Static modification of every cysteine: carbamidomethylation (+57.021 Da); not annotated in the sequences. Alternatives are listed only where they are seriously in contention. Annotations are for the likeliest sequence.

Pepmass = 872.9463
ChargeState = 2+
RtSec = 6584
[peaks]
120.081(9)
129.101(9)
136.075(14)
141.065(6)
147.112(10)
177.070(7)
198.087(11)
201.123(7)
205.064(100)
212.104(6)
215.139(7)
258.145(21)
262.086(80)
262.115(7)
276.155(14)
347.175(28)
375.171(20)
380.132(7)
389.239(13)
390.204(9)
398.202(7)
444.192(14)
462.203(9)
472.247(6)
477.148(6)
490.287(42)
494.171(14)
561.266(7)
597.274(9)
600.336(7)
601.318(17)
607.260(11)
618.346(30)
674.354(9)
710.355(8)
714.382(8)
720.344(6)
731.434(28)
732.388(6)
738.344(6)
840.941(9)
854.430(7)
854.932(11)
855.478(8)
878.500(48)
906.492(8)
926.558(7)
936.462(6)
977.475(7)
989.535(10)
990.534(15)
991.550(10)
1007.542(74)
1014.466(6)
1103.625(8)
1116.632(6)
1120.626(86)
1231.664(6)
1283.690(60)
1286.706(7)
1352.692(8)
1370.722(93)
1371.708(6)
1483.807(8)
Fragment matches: b2 205.064, y11 1370.722, y9 1120.626, b3 262.086, y8 1007.542, y10 1283.690, y7 878.500, y4 490.287, y5 618.346, y6 731.434, a4 347.175, y2-H2O 258.145, b4 375.171, y5-NH3 601.318, imm(Y) 136.075, y2 276.155, b5-H2O 444.192, y3 389.239, b3-CH4SO 198.087, b6-H2O 607.260, y8-H2O 989.535, y1 147.112, y1-H2O 129.101, b7-CH4SO 674.354, int LEF 390.204, imm(F) 120.081, b5 462.203, parent-CH4SO^2+ 840.941, a7 710.355, y12 1483.807, b5-CH4SO 398.202, int LS 201.123, b6-CH4SO 561.266, int TL 215.139, a2 177.070, y5-H2O 600.336, b7-H2O 720.344, b2-CH4SO 141.065, b9 1014.466, b7 738.344
Interpretation: M(ox)GGLSYLEFLQTLEK, secure
Modified residues: oxidation on M1; Precursor error: +1.6 ppm; Share of listed intensity explained: 84%; Bond coverage: 13 of 14; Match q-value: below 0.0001; Protein match: Peptidase M16C associated domain-containing protein (KIW84_046508, A0A9D4XR61); Position in protein: 787-801; Order not fixed by the main ion series: M1-G2

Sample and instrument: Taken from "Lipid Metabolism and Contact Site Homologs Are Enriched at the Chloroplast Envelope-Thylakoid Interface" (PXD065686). The sample originates from Lathyrus oleraceus. Conditions of this sample: material: chloroplast membrane fraction; extract: sucrose gradient membrane fraction, in-gel tryptic digest. For digestion, trypsin was used. The instrument was Orbitrap Eclipse.